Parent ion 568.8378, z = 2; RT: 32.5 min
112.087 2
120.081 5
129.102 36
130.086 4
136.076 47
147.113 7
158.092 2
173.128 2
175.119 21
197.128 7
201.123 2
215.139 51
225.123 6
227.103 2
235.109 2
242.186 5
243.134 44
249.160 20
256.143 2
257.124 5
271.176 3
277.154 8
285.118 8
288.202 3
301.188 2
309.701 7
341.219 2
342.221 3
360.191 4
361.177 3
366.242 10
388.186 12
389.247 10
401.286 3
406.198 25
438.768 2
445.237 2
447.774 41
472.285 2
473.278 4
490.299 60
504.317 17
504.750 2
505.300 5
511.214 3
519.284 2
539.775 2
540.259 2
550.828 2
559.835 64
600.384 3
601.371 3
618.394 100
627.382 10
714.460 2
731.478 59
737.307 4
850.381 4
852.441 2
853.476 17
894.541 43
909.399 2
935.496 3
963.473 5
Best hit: ELYIKTTLR
Certainty: 99%
Mods: none
Elemental formula: C52H89N13O15
Theoretical neutral mass: 1135.6601 Da
Precursor error: +0.8 ppm
Cleavages seen: 8 of 8
Observed mass: 1135.661 Da
Residues the ladder does not order: none
Peak assignments: 112.09 -> Imm-R-17, 136.08 -> Imm-Y, 158.09 -> y1-17, 175.12 -> y1, 215.14 -> a2, 225.12 -> b2-18, 242.19 -> internal IK, 243.13 -> b2, 249.16 -> internal LY-28, 271.18 -> y2-17, 277.15 -> internal LY, 288.20 -> y2, 301.19 -> y5-17^2+, 309.70 -> y5^2+, 366.24 -> y6^2+, 388.19 -> b3-18, 389.25 -> y3, 406.20 -> b3, 438.77 -> y7-18^2+, 447.77 -> y7^2+, 472.29 -> y4-18, 490.30 -> y4, 504.32 -> y8^2+, 519.28 -> b4, 559.84 -> p-18^2+, 600.38 -> y5-18, 601.37 -> y5-17, 618.39 -> y5, 731.48 -> y6, 894.54 -> y7

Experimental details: The sample: run type: standard. Fragmentation used: HCD. Source: synthetic peptides.